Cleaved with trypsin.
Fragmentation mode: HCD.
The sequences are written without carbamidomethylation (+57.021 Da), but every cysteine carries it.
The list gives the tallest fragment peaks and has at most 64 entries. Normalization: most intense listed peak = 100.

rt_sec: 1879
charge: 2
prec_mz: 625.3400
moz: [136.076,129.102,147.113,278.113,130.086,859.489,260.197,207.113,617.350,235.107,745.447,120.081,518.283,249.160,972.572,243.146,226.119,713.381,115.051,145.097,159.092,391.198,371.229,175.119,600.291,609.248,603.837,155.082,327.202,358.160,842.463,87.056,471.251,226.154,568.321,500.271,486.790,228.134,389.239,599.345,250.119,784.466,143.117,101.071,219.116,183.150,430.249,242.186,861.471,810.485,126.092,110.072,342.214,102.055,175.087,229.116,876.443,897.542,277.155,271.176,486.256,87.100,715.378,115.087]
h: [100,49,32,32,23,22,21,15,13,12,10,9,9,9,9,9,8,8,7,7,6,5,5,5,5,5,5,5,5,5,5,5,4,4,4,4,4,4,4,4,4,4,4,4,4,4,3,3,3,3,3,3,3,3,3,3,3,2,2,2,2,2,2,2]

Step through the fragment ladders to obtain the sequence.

Precursor (2+) at m/z 625.3400: neutral mass 1248.665 Da.

The y ions, taken from the C-terminus, build up from water plus a proton (19.018):
y1 147.113: +128.095 = K
y2 260.197: +113.084 = L/I
y3 389.239: +129.042 = E
y4 518.283: +129.044 = E
y5 617.350: +99.067 = V
y6 745.447: +128.097 = K
y7 859.489: +114.042 = N
y8 972.572: +113.083 = L/I
Going from the last y ion to the whole peptide (MH+): 277.10 = possibly N + Y (order not shown)

From the N-terminus, the b series, with one proton (1.007) as its origin:
b? 115.051: +114.044 = maybe N, or G + G
b? 278.113: +163.062 = Y
b? 391.198: +113.085 = L/I

That gives (114.044 Da)YLNKVEELK; these steps do not settle the rest. Read L as L or I.

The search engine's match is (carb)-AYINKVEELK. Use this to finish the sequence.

- (carb)-A: calculated 114.043, observed 114.044
Total: 1248.671 Da calculated, 1248.665 Da from the precursor.

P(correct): 90%
Explained peaks:
| m/z | ion |
|---|---|
| 87.056 | a(1) |
| 102.055 | E immonium |
| 115.051 | b(1) |
| 129.102 | y(1)-H2O |
| 130.086 | y(1)-NH3 |
| 136.076 | Y immonium |
| 147.113 | y(1) |
| 228.134 | internal-IN |
| 229.116 | internal-VE |
| 242.186 | y(2)-H2O |
| 243.146 | internal-NK |
| 249.160 | internal-YI-CO |
| 250.119 | a(2) |
| 260.197 | y(2) |
| 277.155 | internal-YI |
| 278.113 | b(2) |
| 342.214 | internal-NKV |
| 358.160 | internal-VEE |
| 371.229 | y(3)-H2O |
| 389.239 | y(3) |
| 391.198 | b(3) |
| 430.249 | y(7) 2+ |
| 486.256 | internal-KVEE |
| 486.790 | y(8) 2+ |
| 500.271 | y(4)-H2O |
| 518.283 | y(4) |
| 568.321 | y(9) 2+ |
| 599.345 | y(5)-H2O |
| 617.350 | y(5) |
| 715.378 | b(6)-NH3 |
| 745.447 | y(6) |
| 842.463 | y(7)-NH3 |
| 859.489 | y(7) |
| 972.572 | y(8) |